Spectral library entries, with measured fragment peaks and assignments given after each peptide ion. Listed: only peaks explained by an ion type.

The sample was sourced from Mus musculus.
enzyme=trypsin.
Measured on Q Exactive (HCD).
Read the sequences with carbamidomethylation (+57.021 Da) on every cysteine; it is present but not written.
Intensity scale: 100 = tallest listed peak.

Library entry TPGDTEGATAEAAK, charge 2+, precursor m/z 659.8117
129.102 = 46 = y1-18
130.086 = 15 = y1-17
147.113 = 60 = y1
171.113 = 41 = a2
199.108 = 32 = b2
201.086 = 16 = internal AE
218.150 = 20 = y2
270.110 = 17 = internal PGD
289.187 = 16 = y3
371.156 = 24 = b4
590.315 = 19 = y6
600.776 = 12 = y13-17^2+
609.286 = 100 = y13^2+
609.786 = 100 = y13^2+ iso1
650.797 = 12 = parent-18^2+
651.304 = 12 = parent-17^2+
718.370 = 38 = y8
948.457 = 26 = y10
1120.499 = 48 = y12
Confidence in the match: 99%

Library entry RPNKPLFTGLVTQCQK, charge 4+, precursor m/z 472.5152
130.087 = 11 = y1-17
147.113 = 18 = y1
173.129 = 15 = internal VT-28
183.150 = 16 = internal PL-28
201.124 = 12 = internal VT
211.144 = 17 = internal PL
230.114 = 16 = internal TQ
249.124 = 9 = internal FT
254.162 = 18 = b2
257.160 = 10 = y2-18
258.145 = 17 = y2-17
289.097 = 17 = internal QC
324.147 = 9 = y5-17^2+
332.657 = 11 = y5^2+
351.177 = 8 = b3-17
435.203 = 57 = y3
468.009 = 13 = parent-18^4+
468.262 = 14 = parent-18^4+ iso1
496.301 = 14 = b4
497.288 = 16 = b9-18^2+
506.292 = 39 = b9^2+
545.249 = 13 = y4-18
546.236 = 31 = y4-17
553.831 = 18 = b10-18^2+
554.334 = 20 = b10-18^2+ iso1
562.833 = 52 = b10^2+
563.260 = 28 = y4
612.367 = 10 = b11^2+
647.285 = 10 = y5-17
664.309 = 100 = y5
706.436 = 10 = b6
763.381 = 8 = y6
Confidence in the match: 99%

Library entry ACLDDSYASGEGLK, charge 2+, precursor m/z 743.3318
129.103 = 18 = y1-18
130.087 = 9 = y1-17
136.076 = 19 = immonium Y
143.118 = 13 = internal GL-28
147.113 = 8 = y1
171.113 = 14 = internal GL
204.080 = 31 = a2
216.098 = 10 = internal ASG
232.075 = 100 = b2
260.197 = 8 = y2
317.219 = 11 = y3
345.159 = 7 = b3
503.281 = 9 = y5
590.307 = 17 = y6
661.353 = 24 = y7
734.334 = 7 = parent-18^2+
824.408 = 15 = y8
911.444 = 19 = y9
1026.465 = 29 = y10
1141.497 = 51 = y11
1254.588 = 50 = y12
Confidence in the match: 99%

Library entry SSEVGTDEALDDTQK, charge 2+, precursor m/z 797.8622
129.102 = 23 = y1-18
130.087 = 7 = y1-17
147.113 = 12 = y1
157.061 = 24 = b2-18
175.071 = 17 = b2
201.122 = 6 = internal EV-28
229.118 = 9 = internal EV
286.104 = 85 = b3-18
304.115 = 82 = b3
375.191 = 21 = a4
403.183 = 16 = b4
606.280 = 21 = y5
790.392 = 18 = y7
1034.468 = 31 = y9
1174.522 = 18 = y11-18
1192.535 = 100 = y11
1291.607 = 22 = y12
Confidence in the match: 99%

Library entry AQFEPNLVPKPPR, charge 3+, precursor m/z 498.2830
120.081 = 42 = immonium F
175.119 = 24 = y1
183.077 = 38 = b2-17
200.104 = 54 = b2
297.690 = 11 = y5^2+
325.189 = 34 = internal PNL
352.198 = 7 = y3-17
369.224 = 25 = y3
424.256 = 9 = internal PNLV
509.316 = 65 = y9^2+
564.831 = 11 = y10-18^2+
594.373 = 100 = y5
647.373 = 9 = y11^2+
693.440 = 10 = y6
920.572 = 6 = y8
1017.615 = 13 = y9
Confidence in the match: 99%